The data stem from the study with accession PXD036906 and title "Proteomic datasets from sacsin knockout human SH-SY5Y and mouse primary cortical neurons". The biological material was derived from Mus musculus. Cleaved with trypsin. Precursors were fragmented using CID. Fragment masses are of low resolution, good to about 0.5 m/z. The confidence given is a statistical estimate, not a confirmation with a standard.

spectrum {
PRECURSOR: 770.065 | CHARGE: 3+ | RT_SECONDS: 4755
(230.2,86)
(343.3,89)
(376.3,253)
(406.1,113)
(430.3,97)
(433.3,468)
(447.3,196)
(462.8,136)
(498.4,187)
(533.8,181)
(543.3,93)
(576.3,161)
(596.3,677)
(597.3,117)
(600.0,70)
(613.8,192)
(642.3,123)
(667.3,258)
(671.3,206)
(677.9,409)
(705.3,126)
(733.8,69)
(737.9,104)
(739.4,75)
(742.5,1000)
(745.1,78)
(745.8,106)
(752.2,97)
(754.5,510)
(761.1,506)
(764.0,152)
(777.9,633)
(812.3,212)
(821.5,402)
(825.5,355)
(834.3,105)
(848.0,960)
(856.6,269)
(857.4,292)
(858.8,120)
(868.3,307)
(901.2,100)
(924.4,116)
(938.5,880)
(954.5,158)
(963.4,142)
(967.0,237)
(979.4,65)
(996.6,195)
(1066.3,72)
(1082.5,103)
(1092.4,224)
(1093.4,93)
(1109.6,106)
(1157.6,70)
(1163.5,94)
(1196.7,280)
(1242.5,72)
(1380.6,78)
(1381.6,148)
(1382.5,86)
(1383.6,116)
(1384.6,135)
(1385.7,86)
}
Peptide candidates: {"[TMT6plex]-AFPEHLAAC[Carbamidomethyl]GAEASAYGK[TMT6plex]": "high, 99%"}
Formula: C97[13C]8H160N24[15N]2O30S
Theoretical neutral mass: 2307.1723 Da
Matched intensity: 63%
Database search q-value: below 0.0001
Protein: NADH dehydrogenase [ubiquinone] 1 alpha subcomplex assembly factor 8 (Ndufaf8, A2AMZ4)
Location: 17-34
Residues the ladder does not order: A1-L6
Peak annotations: 376.3 = y1, 433.3 = y2, 596.3 = y3, 667.3 = y4, 754.5 = y5, 825.5 = y6, 954.5 = y7, 1082.5 = y9, 1242.5 = y10, 1384.6 = y12, 924.4 = b6, 462.8 = b6(2+), 498.4 = b7(2+), 533.8 = b8(2+), 613.8 = b9(2+), 642.3 = b10(2+), 677.9 = b11(2+), 742.5 = b12(2+), 777.9 = b13(2+), 821.5 = b14(2+), 857.4 = b15(2+), 938.5 = b16(2+), 967.0 = b17(2+), 430.3 = b2-H2O, 848.0 = b15-H2O(2+), 597.3 = y3 isotope, 1385.7 = y12 isotope